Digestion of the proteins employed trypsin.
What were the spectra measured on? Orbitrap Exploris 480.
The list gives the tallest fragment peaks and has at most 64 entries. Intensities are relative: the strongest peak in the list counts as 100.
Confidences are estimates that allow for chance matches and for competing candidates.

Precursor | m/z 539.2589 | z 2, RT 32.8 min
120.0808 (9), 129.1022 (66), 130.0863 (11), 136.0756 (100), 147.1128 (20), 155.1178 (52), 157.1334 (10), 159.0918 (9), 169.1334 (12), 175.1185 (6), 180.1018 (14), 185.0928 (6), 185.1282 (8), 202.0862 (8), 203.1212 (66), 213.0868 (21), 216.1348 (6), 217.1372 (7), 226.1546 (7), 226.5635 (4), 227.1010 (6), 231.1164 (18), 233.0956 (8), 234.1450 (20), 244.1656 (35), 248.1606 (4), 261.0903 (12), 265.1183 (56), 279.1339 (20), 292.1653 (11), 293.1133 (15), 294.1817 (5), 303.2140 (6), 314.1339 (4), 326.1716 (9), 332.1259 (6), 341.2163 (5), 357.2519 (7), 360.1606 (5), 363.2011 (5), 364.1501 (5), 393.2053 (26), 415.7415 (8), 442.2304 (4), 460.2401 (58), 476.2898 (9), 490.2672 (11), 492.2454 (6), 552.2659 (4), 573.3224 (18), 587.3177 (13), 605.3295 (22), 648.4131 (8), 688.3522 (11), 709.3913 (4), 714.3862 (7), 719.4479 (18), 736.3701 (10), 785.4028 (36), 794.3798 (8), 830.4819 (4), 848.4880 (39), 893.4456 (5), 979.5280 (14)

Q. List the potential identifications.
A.
1) YEPDIPESK: 99%

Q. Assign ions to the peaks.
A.
mz,ion
136.0756,Imm-Y
129.1022,y1-H2O
460.2401,y4
265.1183,a2
785.4028,y7
393.2053,y7^2
234.1450,y2
147.1128,y1
573.3224,y5
293.1133,b2
130.0863,y1-NH3
688.3522,y6
326.1716,int. PDI
216.1348,y2-H2O
314.1339,int. PES
442.2304,y4-H2O
552.2659,int. PDIPE

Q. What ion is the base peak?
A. m/z 136.0756 corresponds to Imm-Y, i.e. the immonium ion of tyrosine.

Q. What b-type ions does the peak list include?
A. b2.